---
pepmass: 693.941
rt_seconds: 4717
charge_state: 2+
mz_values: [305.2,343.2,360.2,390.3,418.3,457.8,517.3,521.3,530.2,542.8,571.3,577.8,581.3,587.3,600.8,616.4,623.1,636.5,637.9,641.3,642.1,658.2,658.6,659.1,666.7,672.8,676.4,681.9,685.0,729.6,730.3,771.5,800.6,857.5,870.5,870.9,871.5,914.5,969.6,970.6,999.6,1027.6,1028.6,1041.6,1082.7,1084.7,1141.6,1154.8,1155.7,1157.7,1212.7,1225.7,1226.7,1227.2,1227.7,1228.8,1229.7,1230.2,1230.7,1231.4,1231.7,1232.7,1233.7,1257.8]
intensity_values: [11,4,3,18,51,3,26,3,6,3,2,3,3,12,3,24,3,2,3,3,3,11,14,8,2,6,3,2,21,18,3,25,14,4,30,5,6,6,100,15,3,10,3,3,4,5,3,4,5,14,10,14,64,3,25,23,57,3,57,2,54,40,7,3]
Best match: (+304.21)-IVVLAGGIGGAR
Assignment confidence: almost certain, 99%
Modifications: a TMTpro tag on the N-terminus | Theoretical neutral mass: 1385.8679 Da | Explained intensity: 47% | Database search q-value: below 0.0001 | Source protein: Phosphoenolpyruvate transferase (fbiA, A0A291Q951) | Location: 7-18 | Protein's organism: Streptomyces formicae | Residues the ladder does not order: none
Identified fragments:
360.2: y4
530.2: y6
587.3: y7
658.2: y8
771.5: y9
870.5: y10
969.6: y11
418.3: b1
517.3: b2
616.4: b3
729.6: b4
800.6: b5
857.5: b6
914.5: b7
1027.6: b8
1084.7: b9
1141.6: b10
1212.7: b11
343.2: y4-NH3
641.3: y8-NH3
390.3: a1
685.0: prec-H2O++
970.6: y11 isotope
1028.6: b8 isotope

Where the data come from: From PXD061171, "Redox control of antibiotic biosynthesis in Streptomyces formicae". The specimen is from Streptomyces formicae. Experimental condition: material: whole-cell biomass; medium: SFM agar; time: 5 days growth. The digestion used trypsin. Which instrument and fragmentation? Orbitrap Eclipse and CID. Expect fragment mass errors of up to 0.5 m/z.